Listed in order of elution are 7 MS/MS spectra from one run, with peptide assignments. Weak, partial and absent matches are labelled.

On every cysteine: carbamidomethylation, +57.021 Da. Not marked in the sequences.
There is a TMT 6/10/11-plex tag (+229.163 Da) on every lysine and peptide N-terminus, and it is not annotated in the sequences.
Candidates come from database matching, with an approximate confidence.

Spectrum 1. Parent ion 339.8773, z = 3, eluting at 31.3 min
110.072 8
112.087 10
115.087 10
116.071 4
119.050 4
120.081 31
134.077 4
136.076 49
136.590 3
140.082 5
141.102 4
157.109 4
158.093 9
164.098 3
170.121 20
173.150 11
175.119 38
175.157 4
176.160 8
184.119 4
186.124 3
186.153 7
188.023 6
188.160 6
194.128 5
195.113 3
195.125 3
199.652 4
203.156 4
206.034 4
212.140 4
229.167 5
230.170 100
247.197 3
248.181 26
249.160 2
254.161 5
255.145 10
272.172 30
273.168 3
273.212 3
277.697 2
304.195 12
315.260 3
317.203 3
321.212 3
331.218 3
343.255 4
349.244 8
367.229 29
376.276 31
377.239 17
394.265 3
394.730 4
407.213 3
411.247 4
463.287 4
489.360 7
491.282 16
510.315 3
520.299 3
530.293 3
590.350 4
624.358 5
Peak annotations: none
Peptide: no reliable match
Measured neutral mass: 1016.610 Da

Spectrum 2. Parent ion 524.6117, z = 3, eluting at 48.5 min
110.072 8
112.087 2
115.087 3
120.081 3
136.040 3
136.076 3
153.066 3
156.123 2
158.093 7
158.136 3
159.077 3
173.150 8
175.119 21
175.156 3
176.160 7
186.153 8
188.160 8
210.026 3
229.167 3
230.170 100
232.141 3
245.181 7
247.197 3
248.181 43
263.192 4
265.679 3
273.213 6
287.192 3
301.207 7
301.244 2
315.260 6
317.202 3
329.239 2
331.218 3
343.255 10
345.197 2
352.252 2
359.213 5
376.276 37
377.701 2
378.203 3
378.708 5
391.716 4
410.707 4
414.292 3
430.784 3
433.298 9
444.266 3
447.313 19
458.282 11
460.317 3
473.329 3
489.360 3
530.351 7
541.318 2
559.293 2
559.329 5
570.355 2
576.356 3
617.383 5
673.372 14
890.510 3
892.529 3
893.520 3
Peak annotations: 230.170 tag ion, 376.276 y1, 447.313 y2, 673.372 b4, 458.282 b2, 343.255 b1, 530.351 y3-64, 315.260 a1, 617.383 y4-64, 559.329 b3, 541.318 b3-18
Peptide: LDTNM(+15.99)ASM(+15.99)AK
Match probability: 85%
Measured neutral mass: 1570.813 Da; Order not shown by the fragments: M5-M8

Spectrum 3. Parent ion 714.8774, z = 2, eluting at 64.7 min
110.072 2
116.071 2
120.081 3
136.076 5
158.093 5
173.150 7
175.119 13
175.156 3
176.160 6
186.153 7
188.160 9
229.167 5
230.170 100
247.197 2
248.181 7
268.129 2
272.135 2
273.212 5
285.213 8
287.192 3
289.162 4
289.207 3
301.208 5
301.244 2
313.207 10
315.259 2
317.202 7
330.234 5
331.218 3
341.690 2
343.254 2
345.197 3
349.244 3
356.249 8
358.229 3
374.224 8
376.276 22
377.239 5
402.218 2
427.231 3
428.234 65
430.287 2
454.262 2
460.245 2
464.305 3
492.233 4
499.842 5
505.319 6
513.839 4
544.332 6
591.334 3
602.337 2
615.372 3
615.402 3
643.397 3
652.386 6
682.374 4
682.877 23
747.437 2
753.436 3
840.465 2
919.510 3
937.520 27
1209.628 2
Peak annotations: 230.170 tag ion, 428.234 b2-64, 937.520 y6, 682.877 precursor-64^2, 376.276 y1, 505.319 y2, 652.386 y3, 492.233 b2, 919.510 y6-18, 753.436 y4, 120.081 Imm-F, 840.465 y5
Peptide: M(+15.99)DPSTFEK
Match probability: 95%
Measured neutral mass: 1427.740 Da; Order not shown by the fragments: M1-D2

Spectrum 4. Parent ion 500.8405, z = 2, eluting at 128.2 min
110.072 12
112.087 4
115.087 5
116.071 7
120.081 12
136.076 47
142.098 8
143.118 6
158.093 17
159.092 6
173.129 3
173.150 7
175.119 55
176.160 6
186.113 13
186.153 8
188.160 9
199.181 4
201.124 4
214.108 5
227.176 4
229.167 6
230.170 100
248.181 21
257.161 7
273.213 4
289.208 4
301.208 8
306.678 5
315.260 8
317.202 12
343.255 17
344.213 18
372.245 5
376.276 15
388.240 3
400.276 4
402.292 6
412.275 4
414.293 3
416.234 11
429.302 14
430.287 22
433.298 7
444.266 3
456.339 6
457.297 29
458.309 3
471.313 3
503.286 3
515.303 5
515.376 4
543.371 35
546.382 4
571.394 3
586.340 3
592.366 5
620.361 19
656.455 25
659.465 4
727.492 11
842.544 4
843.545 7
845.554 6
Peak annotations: 230.170 tag ion, 175.119 y1, 543.371 b3, 656.455 b4, 430.287 b2, 158.093 y1-17, 317.202 b1, 727.492 b5, 257.161 y2-17, 402.292 a2, 515.376 a3, 289.208 a1, 412.275 b2-18, 112.087 Imm-R-17, 571.394 y5, 458.309 y4
Peptide: SLLLAVR
Match probability: 85%
Measured neutral mass: 999.666 Da; Order not shown by the fragments: none

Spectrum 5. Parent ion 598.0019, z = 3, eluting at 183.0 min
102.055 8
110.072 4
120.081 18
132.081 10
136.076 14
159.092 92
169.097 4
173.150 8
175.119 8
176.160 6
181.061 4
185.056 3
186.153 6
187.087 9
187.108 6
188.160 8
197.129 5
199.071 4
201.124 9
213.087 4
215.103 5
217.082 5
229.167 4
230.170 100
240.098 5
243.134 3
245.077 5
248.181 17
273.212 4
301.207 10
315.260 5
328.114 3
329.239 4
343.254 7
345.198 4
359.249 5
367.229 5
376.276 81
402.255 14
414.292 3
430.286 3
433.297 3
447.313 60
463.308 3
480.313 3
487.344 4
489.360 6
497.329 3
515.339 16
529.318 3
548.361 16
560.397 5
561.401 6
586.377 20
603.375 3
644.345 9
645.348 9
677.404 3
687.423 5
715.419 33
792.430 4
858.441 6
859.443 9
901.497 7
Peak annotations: 230.170 tag ion, 159.092 Imm-W, 376.276 y1, 447.313 y2, 715.419 b5, 586.377 b4, 548.361 y3, 515.339 b3, 402.255 b2, 301.207 b1, 102.055 Imm-E, 901.497 b6, 187.108 internal-VD-28, 245.077 internal-DE, 217.082 internal-DE-28, 215.103 internal-VD, 687.423 a5, 359.249 y1-17, 487.344 a3, 273.212 a1, 792.430 y5, 677.404 y4, 430.286 y2-17, 497.329 b3-18
Peptide: ATIAEWVDETAK
Match probability: 99%
Measured neutral mass: 1790.984 Da; Order not shown by the fragments: none
Likely co-fragmented peptide: LADDVDLEQLAK/3 at m/z 596.68, with 414.292 b2, 529.318 b3, 560.397 y3, 644.345 b4, 858.441 b6

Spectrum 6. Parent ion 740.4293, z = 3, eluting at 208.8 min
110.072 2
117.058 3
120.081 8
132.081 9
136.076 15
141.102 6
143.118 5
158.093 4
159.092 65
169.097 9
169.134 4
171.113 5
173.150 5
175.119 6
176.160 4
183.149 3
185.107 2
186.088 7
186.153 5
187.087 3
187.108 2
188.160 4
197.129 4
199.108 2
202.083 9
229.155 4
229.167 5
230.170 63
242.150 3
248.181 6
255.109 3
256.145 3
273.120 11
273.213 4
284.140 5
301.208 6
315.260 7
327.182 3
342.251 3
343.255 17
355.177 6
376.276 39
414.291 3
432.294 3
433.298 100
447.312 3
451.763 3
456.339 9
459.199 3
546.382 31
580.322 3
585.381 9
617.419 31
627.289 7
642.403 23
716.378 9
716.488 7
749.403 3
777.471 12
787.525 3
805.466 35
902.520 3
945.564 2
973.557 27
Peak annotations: none
Peptide: no peptide assigned
Measured neutral mass: 2218.266 Da

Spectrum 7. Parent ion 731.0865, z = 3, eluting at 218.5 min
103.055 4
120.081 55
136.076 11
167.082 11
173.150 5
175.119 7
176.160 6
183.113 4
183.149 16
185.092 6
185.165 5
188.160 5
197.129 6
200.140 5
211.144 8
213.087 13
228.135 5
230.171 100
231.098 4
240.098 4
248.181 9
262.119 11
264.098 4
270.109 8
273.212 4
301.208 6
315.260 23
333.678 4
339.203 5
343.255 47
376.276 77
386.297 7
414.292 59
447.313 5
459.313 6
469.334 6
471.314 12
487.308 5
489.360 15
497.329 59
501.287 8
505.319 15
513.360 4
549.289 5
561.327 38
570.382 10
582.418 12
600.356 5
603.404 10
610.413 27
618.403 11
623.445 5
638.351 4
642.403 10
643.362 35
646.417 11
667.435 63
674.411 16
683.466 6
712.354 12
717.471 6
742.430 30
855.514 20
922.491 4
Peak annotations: 230.171 tag ion, 376.276 y1, 120.081 Imm-F, 343.255 b1, 643.362 b4, 742.430 b5, 315.260 a1, 855.514 b6, 489.360 y2, 471.314 b2, 603.404 y3
Peptide: IQGDVLFNLTEENLK
Match probability: 95%
Measured neutral mass: 2190.238 Da; Order not shown by the fragments: G3-D4, F7-E12

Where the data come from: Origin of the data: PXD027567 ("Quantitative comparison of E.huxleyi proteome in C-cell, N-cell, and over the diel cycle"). In terms of species, the sample is from Emiliania huxleyi. Cells sonicated in SDS buffer, FASP/on-filter tryptic digest, TMT labelling, C18 desalting; nanoLC (EASY-nLC 1000, C18, 4 h gradient) on Q Exactive HF. The proteins had been digested by trypsin. How were the spectra acquired? On Q Exactive HF, using HCD.